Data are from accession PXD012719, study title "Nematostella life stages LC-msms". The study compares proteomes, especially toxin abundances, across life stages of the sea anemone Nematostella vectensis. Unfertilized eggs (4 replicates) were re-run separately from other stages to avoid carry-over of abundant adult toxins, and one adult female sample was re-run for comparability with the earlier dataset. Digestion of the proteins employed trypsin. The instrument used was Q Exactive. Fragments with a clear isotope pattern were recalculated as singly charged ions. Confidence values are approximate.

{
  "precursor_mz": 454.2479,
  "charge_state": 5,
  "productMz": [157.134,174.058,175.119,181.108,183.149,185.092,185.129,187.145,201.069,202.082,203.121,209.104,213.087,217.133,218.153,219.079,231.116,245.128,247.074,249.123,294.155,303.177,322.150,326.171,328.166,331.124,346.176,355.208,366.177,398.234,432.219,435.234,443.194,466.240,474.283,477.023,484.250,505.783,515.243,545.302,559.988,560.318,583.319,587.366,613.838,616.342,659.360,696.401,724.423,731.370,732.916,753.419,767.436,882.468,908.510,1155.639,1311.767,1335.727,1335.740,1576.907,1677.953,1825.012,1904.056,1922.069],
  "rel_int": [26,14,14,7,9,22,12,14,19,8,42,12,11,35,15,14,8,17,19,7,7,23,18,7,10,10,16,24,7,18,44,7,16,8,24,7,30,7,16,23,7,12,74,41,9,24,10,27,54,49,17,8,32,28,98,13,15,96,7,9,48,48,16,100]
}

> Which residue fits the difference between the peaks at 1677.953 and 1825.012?
The interval measures 147.059 and matches phenylalanine (F), residue mass 147.068.

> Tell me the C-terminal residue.
Lysine [K].

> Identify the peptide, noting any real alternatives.
VMDPFTIKPLDKDAIVEHAK
Estimated confidence: 0.99
Not ruled out: none close

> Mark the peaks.
218.15 -> y2; 355.21 -> y3; 484.25 -> y4; 583.32 -> y5; 696.40 -> y6; 767.44 -> y7; 882.47 -> y8; 505.78 -> y9++; 1335.73 -> y12; 1576.91 -> y14; 1677.95 -> y15; 559.99 -> y15+++; 1825.01 -> y16; 1922.07 -> y17; 231.12 -> b2; 443.19 -> b4; 466.24 -> y4-H2O; 659.36 -> y12-H2O++; 1904.06 -> y17-H2O; 203.12 -> a2; 157.13 -> AI-CO internal; 181.11 -> HA-CO internal; 185.09 -> DP-CO internal; 185.13 -> AI internal; 209.10 -> HA internal; 213.09 -> DP internal; 217.13 -> PF-CO internal; 219.08 -> MD-CO internal; 245.13 -> PF internal; 247.07 -> MD internal; 249.12 -> FT internal; 326.17 -> PLD internal; 328.17 -> PFT-H2O internal; 346.18 -> PFT internal; 366.18 -> VEH internal; 560.32 -> y15+++ M+1